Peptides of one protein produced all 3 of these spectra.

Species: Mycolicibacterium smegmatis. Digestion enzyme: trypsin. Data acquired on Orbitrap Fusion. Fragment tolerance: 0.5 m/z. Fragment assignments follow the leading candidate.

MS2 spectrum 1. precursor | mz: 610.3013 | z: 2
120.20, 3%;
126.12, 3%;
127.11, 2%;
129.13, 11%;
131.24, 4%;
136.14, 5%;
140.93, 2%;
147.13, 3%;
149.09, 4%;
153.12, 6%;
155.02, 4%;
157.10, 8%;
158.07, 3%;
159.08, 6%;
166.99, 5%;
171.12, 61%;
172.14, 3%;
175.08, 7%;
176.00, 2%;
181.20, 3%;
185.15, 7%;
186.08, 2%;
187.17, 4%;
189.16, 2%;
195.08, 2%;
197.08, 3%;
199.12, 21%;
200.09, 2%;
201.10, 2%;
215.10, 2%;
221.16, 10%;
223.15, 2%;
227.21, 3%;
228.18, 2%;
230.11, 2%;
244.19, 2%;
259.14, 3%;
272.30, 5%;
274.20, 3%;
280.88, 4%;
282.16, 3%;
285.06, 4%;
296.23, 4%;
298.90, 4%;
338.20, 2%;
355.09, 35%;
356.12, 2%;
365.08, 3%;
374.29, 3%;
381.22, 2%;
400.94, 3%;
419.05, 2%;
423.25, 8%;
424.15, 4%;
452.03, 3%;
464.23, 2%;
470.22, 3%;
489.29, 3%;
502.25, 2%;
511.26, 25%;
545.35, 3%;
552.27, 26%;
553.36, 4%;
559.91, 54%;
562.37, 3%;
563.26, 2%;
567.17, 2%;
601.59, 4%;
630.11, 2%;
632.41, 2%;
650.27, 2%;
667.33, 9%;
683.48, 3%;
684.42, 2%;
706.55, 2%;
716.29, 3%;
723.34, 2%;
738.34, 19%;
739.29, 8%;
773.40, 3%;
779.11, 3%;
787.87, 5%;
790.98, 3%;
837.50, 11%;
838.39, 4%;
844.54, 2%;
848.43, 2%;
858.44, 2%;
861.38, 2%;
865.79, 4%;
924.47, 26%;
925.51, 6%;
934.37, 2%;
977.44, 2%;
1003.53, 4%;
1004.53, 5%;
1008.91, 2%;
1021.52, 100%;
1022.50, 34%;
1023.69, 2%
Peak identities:
* 175.08 = y1 +R
* 423.25 = y3 +FT
* 552.27 = y4 +E
* 667.33 = y5 +D
* 738.34 = y6 +A
* 837.50 = y7 +V
* 924.47 = y8 +S
* 1021.52 = y9 +P
* 511.26 = y9^2+
* 559.91 = y10^2+ +P
* 199.12 = b2 +TP
* 296.23 = b3 +P
* 553.36 = b6 +SVA
* 157.10 = y1-H2O
* 259.14 = y2-NH3
* 1003.53 = y9-H2O
* 181.20 = b2-H2O
* 464.23 = b5-H2O
* 171.12 = a2
* 739.29 = y6 iso1
* 838.39 = y7 iso1
* 925.51 = y8 iso1
* 1022.50 = y9 iso1
Putative peptide: TPPSVADEFTR
ID confidence: 99%

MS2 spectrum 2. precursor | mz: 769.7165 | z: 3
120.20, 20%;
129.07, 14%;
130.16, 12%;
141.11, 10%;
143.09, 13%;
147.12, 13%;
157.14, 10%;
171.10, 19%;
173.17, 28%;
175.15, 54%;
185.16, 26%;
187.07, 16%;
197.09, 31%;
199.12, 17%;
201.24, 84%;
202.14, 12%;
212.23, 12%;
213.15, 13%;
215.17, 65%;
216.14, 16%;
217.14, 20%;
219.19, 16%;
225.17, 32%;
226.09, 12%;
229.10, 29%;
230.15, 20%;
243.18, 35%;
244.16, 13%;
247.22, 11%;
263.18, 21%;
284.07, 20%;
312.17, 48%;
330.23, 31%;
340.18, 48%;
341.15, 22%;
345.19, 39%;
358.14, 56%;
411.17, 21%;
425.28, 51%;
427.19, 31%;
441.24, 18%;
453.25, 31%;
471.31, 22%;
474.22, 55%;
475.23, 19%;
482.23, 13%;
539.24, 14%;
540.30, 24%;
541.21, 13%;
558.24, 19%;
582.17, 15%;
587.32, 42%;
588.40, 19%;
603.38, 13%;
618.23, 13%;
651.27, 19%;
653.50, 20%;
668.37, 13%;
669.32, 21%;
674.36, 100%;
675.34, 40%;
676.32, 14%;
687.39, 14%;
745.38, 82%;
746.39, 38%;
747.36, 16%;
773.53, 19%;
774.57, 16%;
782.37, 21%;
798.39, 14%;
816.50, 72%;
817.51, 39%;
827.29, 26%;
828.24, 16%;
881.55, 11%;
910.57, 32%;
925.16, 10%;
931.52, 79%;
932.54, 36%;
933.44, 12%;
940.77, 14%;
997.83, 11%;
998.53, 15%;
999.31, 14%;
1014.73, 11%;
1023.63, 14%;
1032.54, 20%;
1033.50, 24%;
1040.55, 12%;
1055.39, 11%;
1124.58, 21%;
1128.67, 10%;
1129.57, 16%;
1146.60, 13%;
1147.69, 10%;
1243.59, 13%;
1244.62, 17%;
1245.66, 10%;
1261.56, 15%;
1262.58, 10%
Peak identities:
* 175.15 = y1 +R
* 345.19 = y3 +AV
* 173.17 = y3^2+
* 474.22 = y4 +E
* 587.32 = y5 +L
* 674.36 = y6 +S
* 745.38 = y7 +A
* 816.50 = y8 +A
* 931.52 = y9 +D
* 1032.54 = y10 +T
* 1146.60 = y11 +N
* 1261.56 = y12 +D
* 1033.50 = y19^2+
* 243.18 = b2 +EL
* 358.14 = b3 +D
* 471.31 = b4 +I
* 687.39 = b6 +ES
* 798.39 = y8-H2O
* 1129.57 = y11-NH3
* 453.25 = b4-H2O
* 669.32 = b6-H2O
* 215.17 = a2
* 330.23 = a3
* 120.20 = Imm-F
* 475.23 = y4 iso1
* 588.40 = y5 iso1
* 675.34 = y6 iso1
* 932.54 = y9 iso1
* 1147.69 = y11 iso1
* 1262.58 = y12 iso1
Putative peptide: ELDIESIVFDNTDAASLEAVR
ID confidence: 99%

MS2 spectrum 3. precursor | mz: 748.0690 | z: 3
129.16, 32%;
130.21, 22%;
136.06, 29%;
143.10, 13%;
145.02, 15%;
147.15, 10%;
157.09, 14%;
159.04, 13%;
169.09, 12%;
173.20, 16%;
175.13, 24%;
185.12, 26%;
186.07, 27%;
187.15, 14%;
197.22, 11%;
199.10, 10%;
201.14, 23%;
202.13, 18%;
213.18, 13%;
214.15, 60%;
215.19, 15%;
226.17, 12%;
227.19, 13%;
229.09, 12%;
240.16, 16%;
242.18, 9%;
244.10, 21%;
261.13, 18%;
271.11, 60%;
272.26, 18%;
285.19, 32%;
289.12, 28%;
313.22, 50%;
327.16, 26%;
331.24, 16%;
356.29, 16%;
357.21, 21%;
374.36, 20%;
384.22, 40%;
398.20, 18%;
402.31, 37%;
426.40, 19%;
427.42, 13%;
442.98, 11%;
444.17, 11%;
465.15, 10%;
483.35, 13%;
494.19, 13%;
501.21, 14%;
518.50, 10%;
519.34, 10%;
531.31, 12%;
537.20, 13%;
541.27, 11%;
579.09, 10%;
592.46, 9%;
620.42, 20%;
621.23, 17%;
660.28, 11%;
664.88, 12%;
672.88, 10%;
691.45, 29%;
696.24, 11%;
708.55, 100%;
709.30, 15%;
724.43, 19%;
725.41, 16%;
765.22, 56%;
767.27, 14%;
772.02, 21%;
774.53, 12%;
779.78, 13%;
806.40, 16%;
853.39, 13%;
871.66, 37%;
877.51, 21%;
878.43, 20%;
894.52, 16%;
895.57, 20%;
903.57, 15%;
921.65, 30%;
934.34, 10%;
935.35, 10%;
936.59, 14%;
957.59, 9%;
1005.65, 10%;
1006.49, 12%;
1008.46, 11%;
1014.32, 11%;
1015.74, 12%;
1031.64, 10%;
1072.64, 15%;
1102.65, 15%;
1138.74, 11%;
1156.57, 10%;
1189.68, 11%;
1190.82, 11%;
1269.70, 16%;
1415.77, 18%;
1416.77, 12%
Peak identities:
* 147.15 = y1 +K
* 331.24 = y3 +AI
* 402.31 = y4 +A
* 531.31 = y5 +E
* 774.53 = y8 +GSV
* 903.57 = y9 +E
* 1031.64 = y10 +K
* 1102.65 = y11 +A
* 1189.68 = y12 +S
* 1415.77 = y14 +PE
* 708.55 = y14^2+
* 765.22 = y15^2+ +L
* 871.66 = y17^2+ +NV
* 145.02 = b2 +SG
* 289.12 = b4 +GS
* 501.21 = b6 +IV
* 129.16 = y1-H2O
* 313.22 = y3-H2O
* 271.11 = b4-H2O
* 483.35 = b6-H2O
* 384.22 = y4-H2O or b5-H2O
* 1416.77 = y14 iso1
Putative peptide: SGGSIVNVLPESAKEGSVEAAIK
ID confidence: 99%

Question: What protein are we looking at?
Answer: Short chain dehydrogenase (MSMEG_3619, A0QYD4).

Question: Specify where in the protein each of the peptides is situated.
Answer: ELDIESIVFDNTDAASLEAVR (44-64), SGGSIVNVLPESAKEGSVEAAIK (123-145), TPPSVADEFTR (185-195).

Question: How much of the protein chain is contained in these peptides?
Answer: Of the 223 residues in the protein, the peptides cover 55, or 25%.